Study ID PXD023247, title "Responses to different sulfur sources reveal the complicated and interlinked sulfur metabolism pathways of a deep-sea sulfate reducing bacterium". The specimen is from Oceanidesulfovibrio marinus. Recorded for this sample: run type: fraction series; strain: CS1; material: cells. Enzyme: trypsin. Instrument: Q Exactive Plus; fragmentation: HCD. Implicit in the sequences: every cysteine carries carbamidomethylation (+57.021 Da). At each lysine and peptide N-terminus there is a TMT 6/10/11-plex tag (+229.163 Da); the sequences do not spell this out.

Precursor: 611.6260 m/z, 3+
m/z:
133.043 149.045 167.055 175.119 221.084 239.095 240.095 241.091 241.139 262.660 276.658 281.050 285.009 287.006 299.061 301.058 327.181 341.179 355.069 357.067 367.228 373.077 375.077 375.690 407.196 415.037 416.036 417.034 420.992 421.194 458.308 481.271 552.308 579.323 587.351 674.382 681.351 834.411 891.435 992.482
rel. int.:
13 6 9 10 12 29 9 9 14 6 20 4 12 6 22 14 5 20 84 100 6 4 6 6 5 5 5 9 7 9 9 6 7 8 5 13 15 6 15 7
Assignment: HNAECTGCSEAVLR (confidence 99%)
Mods: only the fixed ones
Matched intensity: 31%
Cleavages seen: 11 of 13
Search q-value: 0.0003
From protein: cytochrome-c3 hydrogenase (DQK91_07030, A0A6P1ZIM3)
Position in protein: 63-76
Taxon: Oceanidesulfovibrio marinus
Measured neutral mass: 1831.856 Da
Labelled peaks:
133.043 imm C(cam)
175.119 y1
241.139 b2 2+
276.658 b3 2+
341.179 b4 2+
367.228 b1
421.194 b5 2+
458.308 y4
481.271 b2
552.308 b3
587.351 y5
674.382 y6
681.351 b4
834.411 y7
891.435 y8
992.482 y9